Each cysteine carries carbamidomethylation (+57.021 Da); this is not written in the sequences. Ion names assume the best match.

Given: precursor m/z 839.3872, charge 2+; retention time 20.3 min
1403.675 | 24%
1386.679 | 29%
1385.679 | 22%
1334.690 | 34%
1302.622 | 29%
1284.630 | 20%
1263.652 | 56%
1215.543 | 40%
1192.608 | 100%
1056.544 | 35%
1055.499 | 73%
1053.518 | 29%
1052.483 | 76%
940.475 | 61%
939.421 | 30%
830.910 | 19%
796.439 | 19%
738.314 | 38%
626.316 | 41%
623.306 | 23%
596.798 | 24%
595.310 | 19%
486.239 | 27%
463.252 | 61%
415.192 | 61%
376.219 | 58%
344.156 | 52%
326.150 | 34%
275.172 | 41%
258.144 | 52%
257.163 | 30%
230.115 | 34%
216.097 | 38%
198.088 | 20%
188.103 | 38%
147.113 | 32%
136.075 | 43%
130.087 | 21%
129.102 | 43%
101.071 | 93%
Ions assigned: [(147.113, "y1"), (275.172, "y2"), (376.219, "y3"), (463.252, "y4"), (626.316, "y5"), (940.475, "y9"), (1055.499, "y10"), (216.097, "b2"), (344.156, "b3"), (415.192, "b4"), (486.239, "b5"), (738.314, "b7"), (1052.483, "b11"), (1215.543, "b12"), (129.102, "y1-H2O"), (130.087, "y1-NH3"), (257.163, "y2-H2O"), (258.144, "y2-NH3"), (623.306, "y12-H2O^2"), (198.088, "b2-H2O"), (326.150, "b3-H2O"), (188.103, "a2"), (230.115, "internal TQ"), (101.071, "imm. Q"), (136.075, "imm. Y")]
Ranked matches:
1. NTQAAHDGSGIYSTQK | 90%
Modifications: none
Elemental formula: C69H108N22O27
Precursor mass error: -9.3 ppm
Intensity explained: 70%
Source protein: Carbohydrate sulfotransferase 3 (CHST3, Q7LGC8)
Species: Homo sapiens
Observed mass: 1676.760 Da
Order not fixed by the main ion series: N1-T2, G8-I11

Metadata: Sample from Homo sapiens. Proteins were cut into peptides with trypsin. Frag. method: HCD.